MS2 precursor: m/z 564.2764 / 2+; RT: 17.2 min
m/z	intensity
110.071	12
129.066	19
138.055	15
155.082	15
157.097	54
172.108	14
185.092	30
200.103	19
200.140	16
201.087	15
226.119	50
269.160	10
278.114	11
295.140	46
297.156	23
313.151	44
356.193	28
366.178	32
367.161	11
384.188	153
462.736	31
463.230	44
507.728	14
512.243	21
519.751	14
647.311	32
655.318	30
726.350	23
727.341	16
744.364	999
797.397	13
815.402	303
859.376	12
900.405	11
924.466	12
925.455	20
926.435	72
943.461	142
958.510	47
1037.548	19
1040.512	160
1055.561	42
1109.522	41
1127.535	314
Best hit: SPQAPGSRGAEA, 0.99
Mass error: +1.4 ppm; Bonds covered: 6 of 11; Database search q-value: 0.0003; Protein: E3 ubiquitin-protein ligase RNF128 (RNF128, Q8TEB7); Order not shown by the fragments: G6-E11
Peak assignments: 744.364 = y8 | 815.402 = y9 | 1040.512 = y11 | 384.188 = b4 | 943.461 = y10 | 926.435 = y10-NH3 | 157.097 = a2 | 226.119 = internal PQ | 295.140 = b3-H2O | 313.151 = b3 | 463.230 = b5-H2O | 647.311 = y7 | 366.178 = b4-H2O | 185.092 = b2 | 356.193 = a4 | 726.350 = y8-H2O | 297.156 = internal PQA | 512.243 = y11-NH3++ | 925.455 = y10-H2O | 129.066 = internal GA | 200.103 = internal QA | 727.341 = y8-NH3 | 201.087 = y2-H2O | 155.082 = internal PG | 172.108 = internal QA-CO | 519.751 = b11++ | 797.397 = y9-H2O | 367.161 = b4-NH3

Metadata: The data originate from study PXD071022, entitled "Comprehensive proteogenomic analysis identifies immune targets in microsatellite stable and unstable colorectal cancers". Sampled organism(s): Homo sapiens. Recorded for this sample: material: primary tumor tissue (large intestine); clinical group: mucinous adenocarcinoma; extract: HLA class I peptides (W6/32 immunoprecipitation). Enzyme: none (no digestion step). Instrument: Orbitrap Ascend.